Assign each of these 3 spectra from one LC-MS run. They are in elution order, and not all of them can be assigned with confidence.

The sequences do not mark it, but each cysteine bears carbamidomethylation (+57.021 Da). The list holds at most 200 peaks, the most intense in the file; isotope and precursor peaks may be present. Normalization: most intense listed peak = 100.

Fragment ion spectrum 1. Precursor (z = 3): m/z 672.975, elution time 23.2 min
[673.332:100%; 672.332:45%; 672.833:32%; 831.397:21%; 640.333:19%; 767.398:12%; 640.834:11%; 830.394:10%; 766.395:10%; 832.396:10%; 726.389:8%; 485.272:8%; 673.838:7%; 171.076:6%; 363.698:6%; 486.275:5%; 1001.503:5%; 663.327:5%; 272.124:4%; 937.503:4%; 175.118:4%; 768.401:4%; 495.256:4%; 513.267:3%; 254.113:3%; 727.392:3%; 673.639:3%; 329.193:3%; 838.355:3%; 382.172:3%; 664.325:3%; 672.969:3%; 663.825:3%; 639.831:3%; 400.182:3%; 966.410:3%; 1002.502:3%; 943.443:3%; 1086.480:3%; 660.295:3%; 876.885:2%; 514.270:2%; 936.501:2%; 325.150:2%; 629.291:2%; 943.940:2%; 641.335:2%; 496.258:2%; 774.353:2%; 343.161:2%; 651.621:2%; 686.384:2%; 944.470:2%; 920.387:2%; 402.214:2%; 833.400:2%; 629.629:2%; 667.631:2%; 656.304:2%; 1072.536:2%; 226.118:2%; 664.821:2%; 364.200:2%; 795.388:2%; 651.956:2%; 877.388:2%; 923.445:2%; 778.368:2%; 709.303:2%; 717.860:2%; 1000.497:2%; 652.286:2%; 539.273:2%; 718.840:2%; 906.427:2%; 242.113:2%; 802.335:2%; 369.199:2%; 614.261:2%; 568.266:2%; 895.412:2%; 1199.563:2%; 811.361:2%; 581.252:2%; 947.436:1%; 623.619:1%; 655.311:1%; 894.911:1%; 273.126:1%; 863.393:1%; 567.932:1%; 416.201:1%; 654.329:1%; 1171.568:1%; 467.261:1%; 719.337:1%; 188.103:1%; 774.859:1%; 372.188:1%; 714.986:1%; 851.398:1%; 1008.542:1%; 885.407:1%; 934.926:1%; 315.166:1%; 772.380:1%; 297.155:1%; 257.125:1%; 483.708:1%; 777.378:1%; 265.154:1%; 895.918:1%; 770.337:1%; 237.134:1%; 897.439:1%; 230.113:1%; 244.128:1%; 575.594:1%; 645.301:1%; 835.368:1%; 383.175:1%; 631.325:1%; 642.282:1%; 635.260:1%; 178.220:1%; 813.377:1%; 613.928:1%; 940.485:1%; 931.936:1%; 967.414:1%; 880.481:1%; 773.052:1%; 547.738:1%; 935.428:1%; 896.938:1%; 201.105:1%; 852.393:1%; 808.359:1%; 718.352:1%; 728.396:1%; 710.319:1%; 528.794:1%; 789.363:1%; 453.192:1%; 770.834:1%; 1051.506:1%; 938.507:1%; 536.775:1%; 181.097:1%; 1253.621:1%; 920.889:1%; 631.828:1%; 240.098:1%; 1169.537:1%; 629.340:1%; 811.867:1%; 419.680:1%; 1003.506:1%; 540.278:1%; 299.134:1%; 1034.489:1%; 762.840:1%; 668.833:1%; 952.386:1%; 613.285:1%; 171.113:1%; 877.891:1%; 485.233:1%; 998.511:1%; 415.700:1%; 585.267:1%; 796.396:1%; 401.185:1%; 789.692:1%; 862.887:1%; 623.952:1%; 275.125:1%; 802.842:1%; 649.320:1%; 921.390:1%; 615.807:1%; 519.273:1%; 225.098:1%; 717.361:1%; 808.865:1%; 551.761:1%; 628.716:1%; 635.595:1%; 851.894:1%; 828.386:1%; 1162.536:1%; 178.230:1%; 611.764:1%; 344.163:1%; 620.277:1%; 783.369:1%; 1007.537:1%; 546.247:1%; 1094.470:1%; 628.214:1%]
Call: MPSHQGAEQQQQQHHVF 90%
Annotated peaks: 265.154 = y2; 402.214 = y3; 539.273 = y4; 795.388 = y6; 923.445 = y7; 1051.506 = y8; 718.840 = y12(2+); 851.398 = y14(2+); 567.932 = y14(3+); 894.911 = y15(2+); 943.443 = y16(2+); 629.291 = y16(3+); 453.192 = b4; 581.252 = b5; 709.303 = b7; 838.355 = b8; 419.680 = b8(2+); 966.410 = b9; 483.708 = b9(2+); 1094.470 = b10; 547.738 = b10(2+); 611.764 = b11(2+); 808.359 = b14(2+); 876.885 = b15(2+); 778.368 = y6-17; 906.427 = y7-17; 1034.489 = y8-17; 1162.536 = y9-17; 710.319 = y12-17(2+); 774.353 = y13-17(2+); 934.926 = y16-17(2+); 201.105 = a2; 540.278 = y4+i; 568.266 = y14(3+)+i; 629.629 = y16(3+)+i; 719.337 = y12(2+)+i; 774.859 = y13-17(2+)+i; 796.396 = y6+i; 808.865 = b14(2+)+i; 851.894 = y14(2+)+i; 852.393 = y14(2+)+2i; 877.388 = b15(2+)+i; 877.891 = b15(2+)+2i; 895.412 = y15(2+)+i; 895.918 = y15(2+)+2i; 935.428 = y16-17(2+)+i; 943.940 = y16(2+)+i; 967.414 = b9+i

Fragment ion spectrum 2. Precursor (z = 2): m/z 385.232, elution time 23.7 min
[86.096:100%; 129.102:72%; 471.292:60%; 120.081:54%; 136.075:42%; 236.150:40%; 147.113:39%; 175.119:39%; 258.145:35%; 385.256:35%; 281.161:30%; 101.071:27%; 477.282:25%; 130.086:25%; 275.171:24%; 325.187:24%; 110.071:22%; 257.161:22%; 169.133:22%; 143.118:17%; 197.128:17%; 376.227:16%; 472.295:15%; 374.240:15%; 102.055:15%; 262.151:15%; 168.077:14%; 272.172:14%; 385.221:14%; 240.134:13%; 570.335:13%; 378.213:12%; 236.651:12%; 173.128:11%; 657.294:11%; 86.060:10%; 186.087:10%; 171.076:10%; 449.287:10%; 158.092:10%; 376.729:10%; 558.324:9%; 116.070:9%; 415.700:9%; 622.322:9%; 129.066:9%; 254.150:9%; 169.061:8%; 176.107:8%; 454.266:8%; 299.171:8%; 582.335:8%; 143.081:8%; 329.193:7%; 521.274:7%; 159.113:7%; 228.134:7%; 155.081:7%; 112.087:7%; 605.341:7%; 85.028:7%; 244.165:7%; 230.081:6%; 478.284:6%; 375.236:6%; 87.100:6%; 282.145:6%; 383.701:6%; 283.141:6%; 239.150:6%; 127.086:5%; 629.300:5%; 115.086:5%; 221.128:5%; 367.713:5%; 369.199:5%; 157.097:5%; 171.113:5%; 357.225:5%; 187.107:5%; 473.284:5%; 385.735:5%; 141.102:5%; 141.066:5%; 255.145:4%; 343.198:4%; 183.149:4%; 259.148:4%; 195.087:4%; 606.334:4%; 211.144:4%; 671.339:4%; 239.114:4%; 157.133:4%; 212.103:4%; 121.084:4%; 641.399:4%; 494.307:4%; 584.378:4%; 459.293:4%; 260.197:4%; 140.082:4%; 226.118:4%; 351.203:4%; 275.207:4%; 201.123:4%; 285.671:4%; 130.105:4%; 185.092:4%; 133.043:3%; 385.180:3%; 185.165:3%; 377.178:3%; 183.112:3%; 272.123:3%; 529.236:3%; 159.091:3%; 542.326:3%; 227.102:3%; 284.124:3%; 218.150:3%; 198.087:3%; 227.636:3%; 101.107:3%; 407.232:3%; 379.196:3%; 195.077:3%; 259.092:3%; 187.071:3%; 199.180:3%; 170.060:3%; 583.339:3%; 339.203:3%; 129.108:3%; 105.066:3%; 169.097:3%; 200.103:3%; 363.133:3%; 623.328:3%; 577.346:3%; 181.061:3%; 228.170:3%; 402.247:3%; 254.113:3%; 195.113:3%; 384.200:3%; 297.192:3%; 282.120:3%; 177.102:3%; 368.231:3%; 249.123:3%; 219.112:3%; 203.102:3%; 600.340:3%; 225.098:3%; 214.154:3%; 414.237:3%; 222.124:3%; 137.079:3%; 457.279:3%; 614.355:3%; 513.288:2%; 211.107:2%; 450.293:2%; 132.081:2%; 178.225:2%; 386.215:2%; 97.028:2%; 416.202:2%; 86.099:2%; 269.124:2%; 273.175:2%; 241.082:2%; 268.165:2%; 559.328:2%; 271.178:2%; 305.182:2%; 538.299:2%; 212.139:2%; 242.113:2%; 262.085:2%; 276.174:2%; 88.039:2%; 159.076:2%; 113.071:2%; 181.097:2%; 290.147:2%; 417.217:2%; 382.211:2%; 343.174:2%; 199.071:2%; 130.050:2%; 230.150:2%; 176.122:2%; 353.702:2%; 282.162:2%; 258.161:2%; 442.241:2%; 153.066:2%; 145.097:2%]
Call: QGLPVQK 99%
Annotated peaks: 147.113 = y1; 275.171 = y2; 374.240 = y3; 471.292 = y4; 236.150 = y4(2+); 584.378 = y5; 641.399 = y6; 186.087 = b2; 299.171 = b3; 129.102 = y1-18; 130.086 = y1-17; 257.161 = y2-18; 258.145 = y2-17; 454.266 = y4-17; 227.636 = y4-17(2+); 168.077 = b2-18; 169.061 = b2-17; 281.161 = b3-18; 282.145 = b3-17; 378.213 = b4-18; 379.196 = b4-17; 477.282 = b5-18; 605.341 = b6-18; 101.071 = a1; 158.092 = a2; 271.178 = a3; 376.227 = precursor-18(2+); 143.118 = int(GL-28); 169.133 = int(PV-28); 171.113 = int(GL); 183.149 = int(LP-28); 197.128 = int(PV); 211.144 = int(LP); 228.134 = int(VQ); 268.165 = int(GLP); 325.187 = int(PVQ); 86.096 = imm(L/I); 101.107 = imm(K); 87.100 = imm(L/I)+i; 236.651 = y4(2+)+i; 258.161 = y2-18+i; 259.148 = y2-17+i; 276.174 = y2+i; 282.162 = b3-18+i; 376.729 = precursor-18(2+)+i; 472.295 = y4+i; 478.284 = b5-18+i

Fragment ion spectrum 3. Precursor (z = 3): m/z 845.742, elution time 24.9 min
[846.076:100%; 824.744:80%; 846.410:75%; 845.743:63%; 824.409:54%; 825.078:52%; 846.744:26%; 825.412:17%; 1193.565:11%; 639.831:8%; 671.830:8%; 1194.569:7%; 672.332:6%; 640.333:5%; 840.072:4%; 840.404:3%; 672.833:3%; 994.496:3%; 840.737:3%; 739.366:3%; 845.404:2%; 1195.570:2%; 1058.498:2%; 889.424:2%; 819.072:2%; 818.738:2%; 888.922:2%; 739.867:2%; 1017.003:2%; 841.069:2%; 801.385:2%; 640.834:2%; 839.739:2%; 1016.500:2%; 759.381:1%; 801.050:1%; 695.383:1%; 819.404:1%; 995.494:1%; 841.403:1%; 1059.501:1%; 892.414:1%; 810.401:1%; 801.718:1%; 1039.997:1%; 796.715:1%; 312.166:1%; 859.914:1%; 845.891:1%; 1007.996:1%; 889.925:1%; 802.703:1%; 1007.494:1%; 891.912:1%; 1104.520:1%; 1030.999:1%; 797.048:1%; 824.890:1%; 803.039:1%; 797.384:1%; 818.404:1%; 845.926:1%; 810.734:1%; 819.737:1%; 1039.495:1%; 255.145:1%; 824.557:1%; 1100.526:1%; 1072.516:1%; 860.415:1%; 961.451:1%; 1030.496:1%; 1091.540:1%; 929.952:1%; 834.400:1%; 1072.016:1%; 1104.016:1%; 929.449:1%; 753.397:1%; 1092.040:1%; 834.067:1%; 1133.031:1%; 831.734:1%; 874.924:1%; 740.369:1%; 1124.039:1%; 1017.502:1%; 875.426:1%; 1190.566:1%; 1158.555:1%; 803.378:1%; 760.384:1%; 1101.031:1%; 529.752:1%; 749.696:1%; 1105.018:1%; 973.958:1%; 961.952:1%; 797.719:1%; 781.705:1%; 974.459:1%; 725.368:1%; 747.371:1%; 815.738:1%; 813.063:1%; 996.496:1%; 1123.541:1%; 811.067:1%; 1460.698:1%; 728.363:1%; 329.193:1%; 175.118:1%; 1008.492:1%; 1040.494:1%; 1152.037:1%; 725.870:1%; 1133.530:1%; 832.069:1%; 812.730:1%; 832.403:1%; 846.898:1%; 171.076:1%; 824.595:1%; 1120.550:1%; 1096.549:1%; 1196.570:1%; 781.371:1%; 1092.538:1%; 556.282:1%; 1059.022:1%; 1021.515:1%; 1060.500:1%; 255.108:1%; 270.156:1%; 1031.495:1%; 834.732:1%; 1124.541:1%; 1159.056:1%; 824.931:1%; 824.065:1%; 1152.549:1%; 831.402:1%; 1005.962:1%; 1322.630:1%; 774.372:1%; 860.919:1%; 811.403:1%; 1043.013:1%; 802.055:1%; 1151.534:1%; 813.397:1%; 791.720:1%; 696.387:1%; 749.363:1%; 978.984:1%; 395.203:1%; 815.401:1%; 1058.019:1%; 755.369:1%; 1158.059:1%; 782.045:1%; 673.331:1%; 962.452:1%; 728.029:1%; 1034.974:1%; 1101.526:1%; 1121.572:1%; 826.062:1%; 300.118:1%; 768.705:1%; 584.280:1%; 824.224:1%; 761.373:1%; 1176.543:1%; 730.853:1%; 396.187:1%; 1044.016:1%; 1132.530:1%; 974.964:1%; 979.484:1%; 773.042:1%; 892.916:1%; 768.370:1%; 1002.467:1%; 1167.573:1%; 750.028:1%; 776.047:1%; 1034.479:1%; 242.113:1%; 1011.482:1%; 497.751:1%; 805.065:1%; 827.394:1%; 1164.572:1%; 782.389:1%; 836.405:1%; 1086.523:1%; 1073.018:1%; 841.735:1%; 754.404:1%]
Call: GASGPAGVRGPNGDAGRP[Oxidation]GEP[Oxidation]GLM[Oxidation]GPR 35%
Annotated peaks: 175.118 = y1; 329.193 = y3; 759.381 = y7; 1058.498 = y10; 529.752 = y10(2+); 671.830 = y13(2+); 891.912 = y18(2+); 753.397 = b9; 1021.515 = b12; 1193.565 = b14; 739.366 = b17(2+); 888.922 = b20(2+); 973.958 = b22(2+); 1030.496 = b23(2+); 1104.016 = b24(2+); 1132.530 = b25(2+); 255.145 = y2-17; 312.166 = y3-17; 695.383 = y7-64; 994.496 = y10-64; 497.751 = y10-64(2+); 639.831 = y13-64(2+); 859.914 = y18-64(2+); 961.451 = y19-17(2+); 1039.495 = y21-17(2+); 255.108 = b4-18; 1176.543 = b14-17; 1460.698 = b17-17; 730.853 = b17-17(2+); 815.401 = b19-18(2+); 824.409 = precursor-64(3+); 839.739 = precursor-18(3+); 840.072 = precursor-17(3+); 845.743 = precursor(3+); 171.076 = int(P[Oxidation]G); 242.113 = int(SGP); 270.156 = int(RP[Oxidation]); 300.118 = int(P[Oxidation]GE); 640.333 = y13-64(2+)+i; 640.834 = y13-64(2+)+2i; 672.332 = y13(2+)+i; 672.833 = y13(2+)+2i; 673.331 = y13(2+)+3i; 696.387 = y7-64+i; 739.867 = b17(2+)+i; 740.369 = b17(2+)+2i; 754.404 = b9+i; 760.384 = y7+i; 824.744 = precursor-64(3+)+i; 825.078 = precursor-64(3+)+2i; 825.412 = precursor-64(3+)+3i; 840.404 = precursor-17(3+)+i; 840.737 = precursor-17(3+)+2i; 841.069 = precursor-17(3+)+3i; 846.076 = precursor(3+)+i; 846.410 = precursor(3+)+2i; 846.744 = precursor(3+)+3i; 860.415 = y18-64(2+)+i; 860.919 = y18-64(2+)+2i; 889.424 = b20(2+)+i; 889.925 = b20(2+)+2i; 892.414 = y18(2+)+i; 892.916 = y18(2+)+2i; 961.952 = y19-17(2+)+i; 962.452 = y19-17(2+)+2i; 974.459 = b22(2+)+i; 974.964 = b22(2+)+2i; 995.494 = y10-64+i; 996.496 = y10-64+2i; 1030.999 = b23(2+)+i; 1031.495 = b23(2+)+2i; 1039.997 = y21-17(2+)+i; 1040.494 = y21-17(2+)+2i; 1059.501 = y10+i; 1060.500 = y10+2i; 1104.520 = b24(2+)+i; 1105.018 = b24(2+)+2i; 1133.031 = b25(2+)+i; 1133.530 = b25(2+)+2i; 1194.569 = b14+i; 1195.570 = b14+2i; 1196.570 = b14+3i

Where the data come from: This sample is of Homo sapiens origin. The enzyme used for digestion was trypsin. Which instrument and fragmentation? Orbitrap Fusion Lumos and HCD.